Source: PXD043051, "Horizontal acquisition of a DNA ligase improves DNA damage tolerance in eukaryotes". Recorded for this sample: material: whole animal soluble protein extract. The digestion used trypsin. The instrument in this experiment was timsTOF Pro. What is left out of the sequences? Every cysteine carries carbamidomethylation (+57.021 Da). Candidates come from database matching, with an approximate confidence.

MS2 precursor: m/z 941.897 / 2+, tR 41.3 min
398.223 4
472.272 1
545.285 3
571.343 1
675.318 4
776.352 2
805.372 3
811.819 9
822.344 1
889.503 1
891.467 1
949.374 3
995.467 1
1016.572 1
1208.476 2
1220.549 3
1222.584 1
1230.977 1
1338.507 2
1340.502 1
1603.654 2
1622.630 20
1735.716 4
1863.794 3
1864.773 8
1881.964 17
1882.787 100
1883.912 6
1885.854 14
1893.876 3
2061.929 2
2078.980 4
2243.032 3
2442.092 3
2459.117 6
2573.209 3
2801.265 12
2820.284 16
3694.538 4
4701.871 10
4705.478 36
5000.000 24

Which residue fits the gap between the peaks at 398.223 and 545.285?
The peaks are 147.062 apart, matching phenylalanine (F) with residue mass 147.068.

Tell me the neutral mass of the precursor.
First m/z − 1.00728, then × 2: 1881.779 Da.

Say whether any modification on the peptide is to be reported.
No, there is none to report.

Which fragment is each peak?
y5 = 675.318, y7 = 949.374, y10 = 1338.507, y12 = 1622.630, y12^2 = 811.819, y13 = 1735.716, b3 = 398.223, b4 = 545.285, b6 = 805.372, b9 = 1208.476, parent = 1882.787

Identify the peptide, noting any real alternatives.
FLHFMEENCEEQNR (high, 99%)

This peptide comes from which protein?
TGS domain-containing protein (EDS130_LOCUS16523, A0A814J1A7, Adineta ricciae), residues 118 to 131 (not unique: other genes encoding it, 1).

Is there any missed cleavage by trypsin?
Missed sites: 0.

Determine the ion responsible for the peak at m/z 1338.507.
m/z 1338.507 is labelled y10, which refers to the last 10 residues (MEENCEEQNR), charge 1+.

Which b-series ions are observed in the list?
b3, b4, b6 and b9.